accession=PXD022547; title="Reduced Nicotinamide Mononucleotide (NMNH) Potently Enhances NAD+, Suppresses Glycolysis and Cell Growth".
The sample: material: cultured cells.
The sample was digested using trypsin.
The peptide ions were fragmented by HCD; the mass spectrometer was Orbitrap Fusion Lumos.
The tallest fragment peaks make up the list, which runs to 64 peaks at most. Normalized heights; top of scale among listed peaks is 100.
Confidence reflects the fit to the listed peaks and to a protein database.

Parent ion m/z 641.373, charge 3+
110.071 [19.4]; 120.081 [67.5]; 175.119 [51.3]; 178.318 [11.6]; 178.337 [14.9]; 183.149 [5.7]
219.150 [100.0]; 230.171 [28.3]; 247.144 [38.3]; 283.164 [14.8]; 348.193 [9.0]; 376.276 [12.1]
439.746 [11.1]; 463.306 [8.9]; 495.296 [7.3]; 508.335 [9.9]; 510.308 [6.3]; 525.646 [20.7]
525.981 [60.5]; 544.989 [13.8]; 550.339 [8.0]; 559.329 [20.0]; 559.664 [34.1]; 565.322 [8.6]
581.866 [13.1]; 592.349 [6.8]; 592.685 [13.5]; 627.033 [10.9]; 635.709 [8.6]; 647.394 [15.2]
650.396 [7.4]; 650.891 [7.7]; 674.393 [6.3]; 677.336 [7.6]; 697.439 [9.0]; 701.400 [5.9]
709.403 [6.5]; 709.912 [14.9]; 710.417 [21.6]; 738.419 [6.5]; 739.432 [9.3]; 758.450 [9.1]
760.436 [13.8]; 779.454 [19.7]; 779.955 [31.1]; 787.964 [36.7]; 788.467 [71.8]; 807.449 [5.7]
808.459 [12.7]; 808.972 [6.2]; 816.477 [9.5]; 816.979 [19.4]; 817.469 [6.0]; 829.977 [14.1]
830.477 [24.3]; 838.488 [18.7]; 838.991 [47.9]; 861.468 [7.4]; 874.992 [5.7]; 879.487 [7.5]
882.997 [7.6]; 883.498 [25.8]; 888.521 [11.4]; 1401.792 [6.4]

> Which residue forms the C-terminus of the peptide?
Arginine (R)

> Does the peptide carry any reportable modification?
Yes, record a TMT 6/10/11-plex tag on K6.

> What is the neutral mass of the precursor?
It is 1921.097 Da, since (m/z − 1.00728) × 3 gives that value.

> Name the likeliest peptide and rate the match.
FVTPLK(tmt)EALEAYRR (99%)

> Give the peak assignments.
120.081 (imm(F)) | 175.119 (y1) | 219.150 (a2) | 230.171 (cleaved tag) | 247.144 (b2) | 283.164 (y4++) | 348.193 (b3) | 439.746 (y7++) | 525.646 (y11+++) | 559.329 (y12+++) | 559.664 (y12+++ 13C) | 565.322 (y4) | 592.349 (y13+++) | 592.685 (y13+++ 13C) | 677.336 (y5-NH3) | 739.432 (y10++) | 779.454 (y11-NH3++) | 779.955 (y11-NH3++ 13C) | 787.964 (y11++) | 807.449 (y6) | 829.977 (y12-NH3++) | 830.477 (y12-NH3++ 13C) | 838.488 (y12++)